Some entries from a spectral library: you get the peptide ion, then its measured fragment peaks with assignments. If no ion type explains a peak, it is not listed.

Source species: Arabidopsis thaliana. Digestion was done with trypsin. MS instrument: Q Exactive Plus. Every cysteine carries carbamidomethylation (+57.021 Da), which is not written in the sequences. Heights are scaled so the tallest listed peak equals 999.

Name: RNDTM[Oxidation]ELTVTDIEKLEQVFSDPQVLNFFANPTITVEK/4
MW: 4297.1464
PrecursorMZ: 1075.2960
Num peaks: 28
120.080 530 imm. F
129.103 158 y1-H2O
147.112 172 y1
226.119 999 int. PQ
228.135 171 int. QV
258.146 195 y2-H2O
276.155 255 y2
325.187 408 int. PQV
386.176 144 b3
476.273 871 y4
552.316 175 int. PQVLN
787.448 868 y7
876.389 190 b7
901.490 741 y8
952.949 169 b16++
972.540 694 y9
977.436 148 b8
1016.988 188 b17++
1066.533 217 b18++
1119.614 750 y10
1140.080 139 b19++
1241.095 619 b21++
1353.631 166 b23++
1380.723 488 y12
1382.706 132 y24++
1493.813 276 y13
1494.780 159 y26-H2O++
1534.733 168 b13
Chance of being right: 99%

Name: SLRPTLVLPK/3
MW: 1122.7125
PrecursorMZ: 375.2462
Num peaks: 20
129.103 232 y1-H2O
130.087 91 y1-NH3
147.112 254 y1
173.127 310 a2
183.150 44 int. LP-CO
185.165 159 int. LV-CO
201.123 82 b2
211.143 46 int. LP
213.160 57 int. LV
226.154 166 y2-H2O
244.165 999 y2
327.217 41 y6-NH3++
357.249 130 y3
456.317 104 y4
527.328 78 a5
537.311 142 b5-H2O
555.321 258 b5
640.415 102 a6
668.403 180 b6
767.475 47 b7
Chance of being right: 99%

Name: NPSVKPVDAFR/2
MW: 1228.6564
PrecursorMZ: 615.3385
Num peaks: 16
120.081 137 imm. F
175.118 242 y1
184.108 101 a2
195.076 156 b2-NH3
212.102 347 b2
281.124 365 b3-H2O
299.131 70 b3
380.194 204 b4-H2O
393.226 290 y3
558.315 234 y10++
606.335 97 precursor-H2O++
606.826 134 precursor-NH3++
704.366 999 y6
832.473 392 y7
931.543 171 y8
1018.571 140 y9
Chance of being right: 99%